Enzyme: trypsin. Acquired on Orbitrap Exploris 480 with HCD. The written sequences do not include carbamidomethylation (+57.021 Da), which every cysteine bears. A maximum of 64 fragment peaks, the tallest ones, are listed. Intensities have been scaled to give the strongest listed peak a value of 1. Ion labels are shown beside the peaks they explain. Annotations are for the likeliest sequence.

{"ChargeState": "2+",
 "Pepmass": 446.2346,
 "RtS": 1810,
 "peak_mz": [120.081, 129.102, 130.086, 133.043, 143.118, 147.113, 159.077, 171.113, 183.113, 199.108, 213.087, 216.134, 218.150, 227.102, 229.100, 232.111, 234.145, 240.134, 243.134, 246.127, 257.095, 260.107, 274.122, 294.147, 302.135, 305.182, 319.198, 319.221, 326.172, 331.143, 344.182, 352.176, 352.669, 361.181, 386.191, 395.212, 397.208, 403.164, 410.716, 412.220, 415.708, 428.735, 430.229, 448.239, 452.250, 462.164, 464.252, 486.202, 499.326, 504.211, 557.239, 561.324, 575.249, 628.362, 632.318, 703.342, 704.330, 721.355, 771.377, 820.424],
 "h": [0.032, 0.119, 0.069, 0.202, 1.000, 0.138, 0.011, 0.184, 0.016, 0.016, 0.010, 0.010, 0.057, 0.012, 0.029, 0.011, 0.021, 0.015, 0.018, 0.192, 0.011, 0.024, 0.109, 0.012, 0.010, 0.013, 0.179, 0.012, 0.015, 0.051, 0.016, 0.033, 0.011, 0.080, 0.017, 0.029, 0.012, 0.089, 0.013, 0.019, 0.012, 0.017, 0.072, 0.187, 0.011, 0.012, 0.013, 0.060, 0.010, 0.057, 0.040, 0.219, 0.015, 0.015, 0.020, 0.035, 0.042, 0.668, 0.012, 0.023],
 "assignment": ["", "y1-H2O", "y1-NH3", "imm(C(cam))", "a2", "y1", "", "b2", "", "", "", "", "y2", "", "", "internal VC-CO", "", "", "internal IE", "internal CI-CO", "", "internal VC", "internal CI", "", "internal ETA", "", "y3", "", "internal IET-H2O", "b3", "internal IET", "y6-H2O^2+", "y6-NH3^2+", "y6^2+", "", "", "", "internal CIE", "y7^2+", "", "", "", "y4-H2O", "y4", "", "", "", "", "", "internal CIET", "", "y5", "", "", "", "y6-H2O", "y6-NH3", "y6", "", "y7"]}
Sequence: AVCIETAK (0.99)
Molecular formula: C37H66N10O13S
Error: +1.7 ppm
Backbone bonds with an ion: 7 of 7
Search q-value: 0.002
Order not shown by the fragments: none